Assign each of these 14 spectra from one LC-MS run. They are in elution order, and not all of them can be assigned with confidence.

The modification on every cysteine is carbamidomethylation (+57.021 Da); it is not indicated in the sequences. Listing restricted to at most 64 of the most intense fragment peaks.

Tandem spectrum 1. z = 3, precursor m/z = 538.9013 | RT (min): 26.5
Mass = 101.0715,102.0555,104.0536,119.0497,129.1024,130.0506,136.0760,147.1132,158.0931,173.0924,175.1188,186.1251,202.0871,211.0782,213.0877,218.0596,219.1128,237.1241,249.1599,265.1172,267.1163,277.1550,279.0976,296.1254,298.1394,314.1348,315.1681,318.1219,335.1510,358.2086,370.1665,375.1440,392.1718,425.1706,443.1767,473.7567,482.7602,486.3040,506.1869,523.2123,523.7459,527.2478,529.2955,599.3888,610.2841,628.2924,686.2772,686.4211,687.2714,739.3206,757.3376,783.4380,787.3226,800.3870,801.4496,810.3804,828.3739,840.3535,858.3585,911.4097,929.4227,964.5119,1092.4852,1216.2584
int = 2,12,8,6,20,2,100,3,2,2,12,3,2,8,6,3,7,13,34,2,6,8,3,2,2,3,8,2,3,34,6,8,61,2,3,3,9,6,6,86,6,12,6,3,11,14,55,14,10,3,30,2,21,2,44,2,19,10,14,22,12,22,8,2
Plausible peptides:
#1 KGEPDTEATYMGCR, 0.99
Chemical formula: C65H103N19O25S2; Residues the ladder does not order: K1-G2, P4-D5
Fragment ions: imm(E) = 102.0555, imm(M) = 104.0536, imm(Y) = 136.0760, y1-NH3 = 158.0931, int. AT = 173.0924, y1 = 175.1188, b2 = 186.1251, int. PD = 213.0877, int. GC = 218.0596, int. TY-CO = 237.1241, int. TY = 265.1172, int. PDT-H2O = 296.1254, b3-NH3 = 298.1394, int. PDT = 314.1348, b3 = 315.1681, y2-NH3 = 318.1219, y2 = 335.1510, b7-H2O(2+) = 370.1665, y3-NH3 = 375.1440, y3 = 392.1718, int. EPDT = 443.1767, y4-NH3 = 506.1869, y4 = 523.2123, b5 = 527.2478, b6-H2O = 610.2841, b6 = 628.2924, y5 = 686.2772, b7-H2O = 739.3206, b7 = 757.3376, y6 = 787.3226, b8 = 828.3739, y7-H2O = 840.3535, y7 = 858.3585, b9-H2O = 911.4097, b9 = 929.4227, b10 = 1092.4852
Looks chimeric with: IYDSLKPGGK (2+), giving y1 = 147.1132, b2 = 277.1550, y4 = 358.2086, y5 = 486.3040, y6 = 599.3888, y7 = 686.4211, y8 = 801.4496, y9 = 964.5119

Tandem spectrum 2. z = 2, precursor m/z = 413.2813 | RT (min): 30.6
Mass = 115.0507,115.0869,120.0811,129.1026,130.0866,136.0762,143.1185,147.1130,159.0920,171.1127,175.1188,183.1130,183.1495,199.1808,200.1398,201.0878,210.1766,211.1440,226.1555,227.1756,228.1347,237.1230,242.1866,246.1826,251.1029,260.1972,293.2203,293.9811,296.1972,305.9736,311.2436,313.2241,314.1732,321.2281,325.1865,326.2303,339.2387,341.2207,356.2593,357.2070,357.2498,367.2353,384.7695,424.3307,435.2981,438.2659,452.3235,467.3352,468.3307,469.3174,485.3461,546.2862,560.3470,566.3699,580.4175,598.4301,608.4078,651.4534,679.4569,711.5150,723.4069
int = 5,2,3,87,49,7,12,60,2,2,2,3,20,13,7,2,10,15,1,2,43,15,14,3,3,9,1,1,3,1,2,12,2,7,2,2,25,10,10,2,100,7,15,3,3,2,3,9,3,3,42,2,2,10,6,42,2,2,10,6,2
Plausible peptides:
#1 GGLLKPIK, 0.99
Chemical formula: C39H72N10O9; Residues the ladder does not order: none
Fragment ions: b2 = 115.0507, y1-H2O = 129.1026, y1-NH3 = 130.0866, int. GL-CO = 143.1185, y1 = 147.1130, int. GL = 171.1127, int. PI-CO = 183.1495, int. LL-CO = 199.1808, a3 = 200.1398, int. PI = 211.1440, b5-H2O(2+) = 226.1555, int. LL = 227.1756, b3 = 228.1347, y2-H2O = 242.1866, y2 = 260.1972, a4 = 313.2241, y3-H2O = 339.2387, b4 = 341.2207, y6(2+) = 356.2593, y3 = 357.2498, y7(2+) = 384.7695, int. LLKP = 452.3235, y4-H2O = 467.3352, b5 = 469.3174, y4 = 485.3461, b6 = 566.3699, y5 = 598.4301, a7 = 651.4534, b7 = 679.4569, y6 = 711.5150

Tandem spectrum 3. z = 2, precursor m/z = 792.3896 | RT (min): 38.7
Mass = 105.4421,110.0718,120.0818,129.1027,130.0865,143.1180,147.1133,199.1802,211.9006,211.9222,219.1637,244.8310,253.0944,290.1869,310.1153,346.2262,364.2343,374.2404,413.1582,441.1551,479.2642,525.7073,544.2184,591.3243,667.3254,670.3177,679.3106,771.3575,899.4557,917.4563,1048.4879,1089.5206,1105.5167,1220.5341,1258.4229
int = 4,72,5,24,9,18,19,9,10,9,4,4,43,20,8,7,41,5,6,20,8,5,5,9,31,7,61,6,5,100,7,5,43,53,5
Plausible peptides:
#1 LLHDGMPSTEENLK, 0.99
Chemical formula: C67H110N18O24S; Residues the ladder does not order: P7-E11, N12-L13
Fragment ions: imm(H) = 110.0718, y1-H2O = 129.1027, y1-NH3 = 130.0865, y1 = 147.1133, a2 = 199.1802, int. HD = 253.0944, int. HDG = 310.1153, b3-H2O = 346.2262, b3 = 364.2343, y3 = 374.2404, int. HDGM = 441.1551, b4 = 479.2642, b6 = 667.3254, y12(2+) = 679.3106, y8-H2O = 899.4557, y8 = 917.4563, y9 = 1048.4879, y10 = 1105.5167, y11 = 1220.5341

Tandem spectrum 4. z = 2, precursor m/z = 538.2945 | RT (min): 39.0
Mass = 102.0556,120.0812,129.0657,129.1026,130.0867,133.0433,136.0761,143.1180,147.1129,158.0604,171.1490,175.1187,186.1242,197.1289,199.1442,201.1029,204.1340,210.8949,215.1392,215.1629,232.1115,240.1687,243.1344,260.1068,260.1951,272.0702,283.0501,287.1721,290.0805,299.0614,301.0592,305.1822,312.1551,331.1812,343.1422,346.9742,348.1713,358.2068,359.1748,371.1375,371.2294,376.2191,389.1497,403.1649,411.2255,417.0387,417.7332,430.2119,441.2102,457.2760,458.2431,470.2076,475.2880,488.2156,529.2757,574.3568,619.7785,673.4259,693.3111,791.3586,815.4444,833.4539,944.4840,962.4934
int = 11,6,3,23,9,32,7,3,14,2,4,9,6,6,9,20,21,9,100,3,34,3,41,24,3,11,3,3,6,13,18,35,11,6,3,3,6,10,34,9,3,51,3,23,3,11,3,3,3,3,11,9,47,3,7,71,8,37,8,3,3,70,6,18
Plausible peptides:
#1 LECVVVATGK, 0.99
Chemical formula: C46H82N12O15S; Residues the ladder does not order: none
Fragment ions: imm(E) = 102.0556, y1-H2O = 129.1026, y1-NH3 = 130.0867, imm(C(cam)) = 133.0433, y1 = 147.1129, int. VV-CO = 171.1490, y2-H2O = 186.1242, int. VV = 199.1442, y2 = 204.1340, a2 = 215.1392, int. CV-CO = 232.1115, b2 = 243.1344, int. CV = 260.1068, int. EC-H2O = 272.0702, y3-H2O = 287.1721, int. EC = 290.0805, y3 = 305.1822, y4-H2O = 358.2068, int. CVV = 359.1748, int. ECV-H2O = 371.1375, int. VVAT = 371.2294, y4 = 376.2191, int. ECV = 389.1497, b3 = 403.1649, y5-H2O = 457.2760, int. CVVV = 458.2431, y5 = 475.2880, int. ECVV = 488.2156, y6 = 574.3568, y7 = 673.4259, y8-H2O = 815.4444, y8 = 833.4539, y9-H2O = 944.4840, y9 = 962.4934

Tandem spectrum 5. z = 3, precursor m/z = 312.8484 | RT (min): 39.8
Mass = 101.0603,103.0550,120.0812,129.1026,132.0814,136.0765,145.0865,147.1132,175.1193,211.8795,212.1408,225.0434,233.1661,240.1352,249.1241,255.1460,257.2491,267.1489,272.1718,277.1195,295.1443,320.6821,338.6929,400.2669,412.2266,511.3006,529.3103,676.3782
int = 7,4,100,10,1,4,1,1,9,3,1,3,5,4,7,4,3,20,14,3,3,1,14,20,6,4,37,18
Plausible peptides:
#1 LFFEKPR, 0.99
Chemical formula: C46H69N11O10; Residues the ladder does not order: none
Fragment ions: imm(F) = 120.0812, y1 = 175.1193, a2 = 233.1661, int. FE-CO = 249.1241, y2-NH3 = 255.1460, int. FF-CO = 267.1489, y2 = 272.1718, int. FE = 277.1195, int. FF = 295.1443, y5(2+) = 338.6929, y3 = 400.2669, y6(2+) = 412.2266, y4-H2O = 511.3006, y4 = 529.3103, y5 = 676.3782

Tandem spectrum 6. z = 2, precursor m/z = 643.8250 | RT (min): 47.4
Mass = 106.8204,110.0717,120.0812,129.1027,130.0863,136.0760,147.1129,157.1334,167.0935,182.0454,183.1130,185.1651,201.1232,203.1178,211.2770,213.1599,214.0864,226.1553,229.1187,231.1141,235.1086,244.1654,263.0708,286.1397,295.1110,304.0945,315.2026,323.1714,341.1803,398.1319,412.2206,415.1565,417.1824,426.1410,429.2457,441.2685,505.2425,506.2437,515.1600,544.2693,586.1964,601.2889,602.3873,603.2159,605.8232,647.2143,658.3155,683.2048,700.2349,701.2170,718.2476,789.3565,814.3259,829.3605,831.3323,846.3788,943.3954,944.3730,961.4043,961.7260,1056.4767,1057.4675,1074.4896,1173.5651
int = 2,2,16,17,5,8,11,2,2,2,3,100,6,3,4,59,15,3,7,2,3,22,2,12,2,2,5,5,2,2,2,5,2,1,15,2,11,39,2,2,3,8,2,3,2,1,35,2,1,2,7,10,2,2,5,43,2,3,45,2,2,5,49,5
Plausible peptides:
#1 IVIDGMGGDNAPK, 0.99
Chemical formula: C54H91N15O19S; Residues the ladder does not order: none
Fragment ions: y1-H2O = 129.1027, y1-NH3 = 130.0863, y1 = 147.1129, a2 = 185.1651, int. ID-CO = 201.1232, b2 = 213.1599, y2-H2O = 226.1553, int. ID = 229.1187, y2 = 244.1654, int. IDG = 286.1397, int. DGM = 304.0945, y3 = 315.2026, y4-NH3 = 412.2206, int. IDGM = 417.1824, y4 = 429.2457, b4 = 441.2685, y5 = 544.2693, y6 = 601.2889, y7 = 658.3155, y8 = 789.3565, y9 = 846.3788, y10-H2O = 943.3954, y10-NH3 = 944.3730, y10 = 961.4043, y11-H2O = 1056.4767, y11-NH3 = 1057.4675, y11 = 1074.4896, y12 = 1173.5651

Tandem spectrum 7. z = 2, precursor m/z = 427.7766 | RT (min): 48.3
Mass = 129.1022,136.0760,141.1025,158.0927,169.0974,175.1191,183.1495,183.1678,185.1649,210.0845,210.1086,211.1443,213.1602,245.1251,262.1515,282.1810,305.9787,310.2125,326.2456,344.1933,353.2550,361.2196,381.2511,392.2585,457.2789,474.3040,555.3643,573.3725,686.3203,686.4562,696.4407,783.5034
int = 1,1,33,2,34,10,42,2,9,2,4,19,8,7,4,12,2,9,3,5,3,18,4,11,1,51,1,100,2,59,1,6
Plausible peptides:
#1 APIVLVSR, 0.98
Chemical formula: C39H71N11O10; Residues the ladder does not order: none
Fragment ions: a2 = 141.1025, y1-NH3 = 158.0927, b2 = 169.0974, y1 = 175.1191, int. PI-CO = 183.1495, int. IV-CO = 185.1649, int. PI = 211.1443, int. IV = 213.1602, y2-NH3 = 245.1251, y2 = 262.1515, b3 = 282.1810, int. PIV = 310.2125, int. IVL = 326.2456, y3-NH3 = 344.1933, a4 = 353.2550, y3 = 361.2196, b4 = 381.2511, y7(2+) = 392.2585, y4-NH3 = 457.2789, y4 = 474.3040, y5-H2O = 555.3643, y5 = 573.3725, y6 = 686.4562, y7 = 783.5034

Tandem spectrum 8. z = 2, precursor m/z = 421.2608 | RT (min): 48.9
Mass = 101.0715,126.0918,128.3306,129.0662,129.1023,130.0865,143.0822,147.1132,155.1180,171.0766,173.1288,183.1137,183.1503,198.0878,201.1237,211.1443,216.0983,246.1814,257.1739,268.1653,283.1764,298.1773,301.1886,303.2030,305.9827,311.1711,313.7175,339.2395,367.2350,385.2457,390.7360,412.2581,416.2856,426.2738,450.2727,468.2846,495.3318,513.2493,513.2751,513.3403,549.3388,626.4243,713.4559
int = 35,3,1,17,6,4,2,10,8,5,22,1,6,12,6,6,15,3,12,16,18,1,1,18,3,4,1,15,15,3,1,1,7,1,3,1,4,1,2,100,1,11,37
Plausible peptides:
#1 GASLPLGVK, 0.99
Chemical formula: C38H68N10O11; Residues the ladder does not order: G1-A2
Fragment ions: a2 = 101.0715, b2 = 129.0662, y1-H2O = 129.1023, y1-NH3 = 130.0865, y1 = 147.1132, int. SL-CO = 173.1288, int. SL-H2O = 183.1137, int. LP-CO = 183.1503, b3-H2O = 198.0878, int. SL = 201.1237, int. LP = 211.1443, b3 = 216.0983, y2 = 246.1814, y5(2+) = 257.1739, int. PLG = 268.1653, int. SLP = 298.1773, y3 = 303.2030, b4-H2O = 311.1711, y6(2+) = 313.7175, int. PLGV = 367.2350, precursor-H2O(2+) = 412.2581, y4 = 416.2856, y5 = 513.3403, y6 = 626.4243, y7 = 713.4559

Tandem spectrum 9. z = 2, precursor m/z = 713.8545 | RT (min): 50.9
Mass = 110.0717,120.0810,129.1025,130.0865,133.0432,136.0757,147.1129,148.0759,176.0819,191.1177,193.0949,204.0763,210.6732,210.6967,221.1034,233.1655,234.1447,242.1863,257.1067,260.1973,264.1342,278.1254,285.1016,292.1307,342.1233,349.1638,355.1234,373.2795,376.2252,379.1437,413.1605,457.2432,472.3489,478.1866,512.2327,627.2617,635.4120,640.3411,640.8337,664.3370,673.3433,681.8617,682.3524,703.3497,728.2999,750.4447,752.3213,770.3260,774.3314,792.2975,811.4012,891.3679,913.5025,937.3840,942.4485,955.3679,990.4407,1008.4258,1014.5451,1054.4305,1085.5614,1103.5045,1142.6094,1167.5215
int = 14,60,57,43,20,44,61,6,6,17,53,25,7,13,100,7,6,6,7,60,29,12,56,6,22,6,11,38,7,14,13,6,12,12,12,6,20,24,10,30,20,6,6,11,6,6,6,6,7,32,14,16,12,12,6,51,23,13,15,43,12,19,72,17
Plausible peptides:
#1 M[+15.9949]HGATYDYVLLK, 0.99
Chemical formula: C65H99N15O19S; Residues the ladder does not order: none
Fragment ions: imm(H) = 110.0717, y1-H2O = 129.1025, y1-NH3 = 130.0865, imm(Y) = 136.0757, y1 = 147.1129, b2-CH4SO = 221.1034, y2-H2O = 242.1863, a2 = 257.1067, y2 = 260.1973, b3-CH4SO = 278.1254, b2 = 285.1016, b3 = 342.1233, b4-CH4SO = 349.1638, y3 = 373.2795, int. YVL = 376.2252, b4 = 413.1605, y4 = 472.3489, b8(2+) = 478.1866, y5 = 635.4120, y11(2+) = 640.3411, precursor-CH4SO(2+) = 681.8617, b7-CH4SO = 728.2999, y6 = 750.4447, b7 = 792.2975, b8-CH4SO = 891.3679, y7 = 913.5025, b8 = 955.3679, y8 = 1014.5451, b9 = 1054.4305, y10 = 1142.6094, b10 = 1167.5215

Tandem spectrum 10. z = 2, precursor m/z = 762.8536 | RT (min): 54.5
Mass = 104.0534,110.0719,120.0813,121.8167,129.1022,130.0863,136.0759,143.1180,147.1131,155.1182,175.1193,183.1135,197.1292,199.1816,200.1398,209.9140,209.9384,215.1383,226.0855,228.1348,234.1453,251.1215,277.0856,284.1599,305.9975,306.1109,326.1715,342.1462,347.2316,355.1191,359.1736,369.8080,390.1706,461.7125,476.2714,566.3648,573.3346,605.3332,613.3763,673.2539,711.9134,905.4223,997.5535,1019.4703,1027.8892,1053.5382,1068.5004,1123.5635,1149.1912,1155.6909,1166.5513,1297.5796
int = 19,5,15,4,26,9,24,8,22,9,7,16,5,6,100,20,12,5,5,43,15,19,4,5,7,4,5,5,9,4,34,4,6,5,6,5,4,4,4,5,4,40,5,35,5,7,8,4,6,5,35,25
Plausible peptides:
#1 NLMFNGNEEELSK, 0.99
Chemical formula: C64H101N17O24S; Residues the ladder does not order: N1-L2, G6-E9
Fragment ions: imm(M) = 104.0534, imm(F) = 120.0813, y1-H2O = 129.1022, y1-NH3 = 130.0863, y1 = 147.1131, a2 = 200.1398, b2 = 228.1348, y2 = 234.1453, b3-NH3 = 342.1462, y3 = 347.2316, b3 = 359.1736, y4 = 476.2714, y8 = 905.4223, y9 = 1019.4703, y10 = 1166.5513, y11 = 1297.5796

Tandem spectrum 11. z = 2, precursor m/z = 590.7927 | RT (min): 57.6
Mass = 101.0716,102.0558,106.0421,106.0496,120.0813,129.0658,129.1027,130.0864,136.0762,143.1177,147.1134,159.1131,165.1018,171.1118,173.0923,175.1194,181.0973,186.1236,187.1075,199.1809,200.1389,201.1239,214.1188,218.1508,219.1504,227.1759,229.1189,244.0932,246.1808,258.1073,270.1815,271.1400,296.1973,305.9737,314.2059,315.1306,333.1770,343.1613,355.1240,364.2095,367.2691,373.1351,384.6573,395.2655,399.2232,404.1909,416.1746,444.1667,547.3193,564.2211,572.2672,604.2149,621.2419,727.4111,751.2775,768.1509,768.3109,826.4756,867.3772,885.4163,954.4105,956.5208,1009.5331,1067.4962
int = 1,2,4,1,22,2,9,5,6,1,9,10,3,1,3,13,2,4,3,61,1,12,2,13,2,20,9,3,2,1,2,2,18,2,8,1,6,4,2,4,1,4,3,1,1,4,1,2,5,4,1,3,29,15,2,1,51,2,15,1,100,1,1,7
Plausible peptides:
#1 IISVFGCGGDR, 0.99
Chemical formula: C50H81N15O16S; Residues the ladder does not order: G8-D10
Fragment ions: imm(F) = 120.0813, int. SV-CO = 159.1131, y1 = 175.1194, int. SV = 187.1075, a2 = 199.1809, int. IS = 201.1239, b2 = 227.1759, b3-H2O = 296.1973, b3 = 314.2059, y7(2+) = 384.6573, b4-H2O = 395.2655, y4 = 404.1909, y5 = 564.2211, y6-NH3 = 604.2149, y6 = 621.2419, y7-NH3 = 751.2775, y7 = 768.3109, y8 = 867.3772, y9 = 954.4105, y10 = 1067.4962

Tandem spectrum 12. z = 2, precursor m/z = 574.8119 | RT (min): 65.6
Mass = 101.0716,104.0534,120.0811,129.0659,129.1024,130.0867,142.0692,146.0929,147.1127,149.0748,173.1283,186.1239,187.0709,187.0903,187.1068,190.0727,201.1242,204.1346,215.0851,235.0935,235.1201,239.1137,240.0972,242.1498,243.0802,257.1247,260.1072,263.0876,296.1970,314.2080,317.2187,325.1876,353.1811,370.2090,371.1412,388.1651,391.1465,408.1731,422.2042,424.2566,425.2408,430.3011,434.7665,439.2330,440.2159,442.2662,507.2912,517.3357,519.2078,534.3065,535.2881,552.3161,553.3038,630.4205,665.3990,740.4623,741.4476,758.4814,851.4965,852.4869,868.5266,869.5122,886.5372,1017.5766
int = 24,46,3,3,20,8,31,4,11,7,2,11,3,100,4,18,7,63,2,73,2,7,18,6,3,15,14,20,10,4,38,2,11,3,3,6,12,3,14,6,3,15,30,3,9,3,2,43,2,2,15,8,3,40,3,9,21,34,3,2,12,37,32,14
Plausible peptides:
#1 MMQQLSLLGK, 0.99
Chemical formula: C49H89N13O14S2; Residues the ladder does not order: none
Fragment ions: imm(Q) = 101.0716, imm(M) = 104.0534, y1-H2O = 129.1024, y1-NH3 = 130.0867, y1 = 147.1127, int. LS-CO = 173.1283, y2-H2O = 186.1239, y2-NH3 = 187.1068, int. LS = 201.1242, y2 = 204.1346, a2 = 235.0935, int. QL = 242.1498, int. QQ = 257.1247, int. MQ = 260.1072, b2 = 263.0876, int. LSL-H2O = 296.1970, int. LSL = 314.2080, y3 = 317.2187, int. QQL = 370.2090, int. MQQ = 388.1651, b3 = 391.1465, y4 = 430.3011, y8-H2O(2+) = 434.7665, int. QLSL = 442.2662, y5 = 517.3357, b4 = 519.2078, y6 = 630.4205, y7-H2O = 740.4623, y7-NH3 = 741.4476, y7 = 758.4814, y8-H2O = 868.5266, y8-NH3 = 869.5122, y8 = 886.5372, y9 = 1017.5766

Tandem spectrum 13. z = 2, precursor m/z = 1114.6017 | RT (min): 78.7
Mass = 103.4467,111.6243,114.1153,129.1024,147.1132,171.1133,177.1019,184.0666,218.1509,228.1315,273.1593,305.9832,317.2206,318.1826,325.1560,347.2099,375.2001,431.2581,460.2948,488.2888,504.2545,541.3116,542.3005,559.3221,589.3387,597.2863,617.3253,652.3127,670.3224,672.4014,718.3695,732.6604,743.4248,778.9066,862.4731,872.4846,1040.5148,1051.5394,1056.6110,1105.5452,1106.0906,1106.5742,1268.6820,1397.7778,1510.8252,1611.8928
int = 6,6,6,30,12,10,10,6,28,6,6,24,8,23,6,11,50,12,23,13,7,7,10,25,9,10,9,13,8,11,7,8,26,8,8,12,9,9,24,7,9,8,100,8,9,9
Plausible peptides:
#1 GFIGIETNKPDAIEAIQNVAK, 0.99
Chemical formula: C99H162N26O32; Residues the ladder does not order: G1-I3, N8-K9, P10-D11, A12-I13, E14-A15
Fragment ions: y1-H2O = 129.1024, y1 = 147.1132, int. IG = 171.1133, a2 = 177.1019, y2 = 218.1509, y3 = 317.2206, b3 = 318.1826, a4 = 347.2099, b4 = 375.2001, y4 = 431.2581, a5 = 460.2948, b5 = 488.2888, y5-NH3 = 542.3005, y5 = 559.3221, a6 = 589.3387, int. PDAIEA = 597.2863, b6 = 617.3253, y6 = 672.4014, b7 = 718.3695, b15(2+) = 778.9066, y8 = 872.4846, y10 = 1056.6110, precursor-NH3(2+) = 1106.0906, y12 = 1268.6820, y14 = 1510.8252, y15 = 1611.8928

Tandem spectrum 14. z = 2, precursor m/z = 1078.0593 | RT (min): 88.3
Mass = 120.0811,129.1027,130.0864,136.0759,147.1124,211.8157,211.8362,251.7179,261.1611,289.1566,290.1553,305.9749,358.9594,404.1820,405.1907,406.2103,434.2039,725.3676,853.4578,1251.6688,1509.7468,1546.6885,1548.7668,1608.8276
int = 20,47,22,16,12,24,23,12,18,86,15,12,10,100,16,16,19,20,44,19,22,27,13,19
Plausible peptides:
#1 GASAFIVEEDVAIKGCTFIK, 0.45
#2 GASAFLVEEDVAIKGCTFIK, 0.45
These differ only by I and L, which have the same mass.
Fragment ions for the leading candidate: imm(F) = 120.0811, y1-H2O = 129.1027, y1-NH3 = 130.0864, y1 = 147.1124, a5 = 406.2103, b5 = 434.2039, y6 = 725.3676, y7 = 853.4578, y11 = 1251.6688, y13 = 1509.7468, y14 = 1608.8276

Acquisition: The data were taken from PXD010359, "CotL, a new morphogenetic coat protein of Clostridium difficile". Source species: Clostridioides difficile 630. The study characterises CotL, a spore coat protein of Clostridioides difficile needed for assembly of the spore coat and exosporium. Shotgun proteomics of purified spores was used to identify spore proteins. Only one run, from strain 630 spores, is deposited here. Recorded for this sample: strain: 630; material: spores; extract: total spore proteins, urea 8 M. Digestion protease: trypsin. Which instrument and fragmentation? Q Exactive HF and HCD.